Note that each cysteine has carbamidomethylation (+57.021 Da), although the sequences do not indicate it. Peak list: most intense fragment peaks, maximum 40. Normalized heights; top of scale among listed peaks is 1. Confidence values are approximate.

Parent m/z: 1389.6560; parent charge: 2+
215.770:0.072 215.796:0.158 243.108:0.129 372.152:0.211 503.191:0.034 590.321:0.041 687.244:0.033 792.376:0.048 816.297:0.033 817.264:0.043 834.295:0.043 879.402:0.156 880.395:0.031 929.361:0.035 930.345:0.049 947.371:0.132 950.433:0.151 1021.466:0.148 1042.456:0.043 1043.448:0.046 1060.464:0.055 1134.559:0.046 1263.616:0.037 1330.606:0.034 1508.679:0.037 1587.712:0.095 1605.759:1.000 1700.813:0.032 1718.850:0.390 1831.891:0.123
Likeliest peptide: NQEMSDELILPSSAELAASSDSNIEK (secure)
Modified residues: none | Chemical formula: C114H188N30O48S | Calculated mass: 2777.2913 Da | Precursor mass error: +2.2 ppm | Matched intensity: 85% | Cleavages seen: 15 of 25 | Species: Streptococcus mutans | Observed mass: 2777.297 Da
Annotation:
243.108,b(2)
372.152,b(3)
503.191,b(4)
590.321,y(5)
687.244,b(6)-H2O
792.376,y(7)
816.297,b(7)-H2O
817.264,b(7)-NH3
834.295,b(7)
879.402,y(8)
929.361,b(8)-H2O
930.345,b(8)-NH3
947.371,b(8)
950.433,y(9)
1021.466,y(10)
1042.456,b(9)-H2O
1043.448,b(9)-NH3
1060.464,b(9)
1134.559,y(11)
1263.616,y(12)
1508.679,y(15)
1605.759,y(16)
1700.813,y(17)-H2O
1718.850,y(17)

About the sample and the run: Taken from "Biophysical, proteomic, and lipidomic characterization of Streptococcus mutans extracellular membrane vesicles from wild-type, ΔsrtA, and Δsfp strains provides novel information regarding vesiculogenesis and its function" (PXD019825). The sample derives from Streptococcus mutans serotype C. Conditions of this sample: material: cytoplasmic membrane; medium: Terleckyj defined medium; genotype: srtA deletion. Digested with trypsin. Spectra from Q Exactive HF.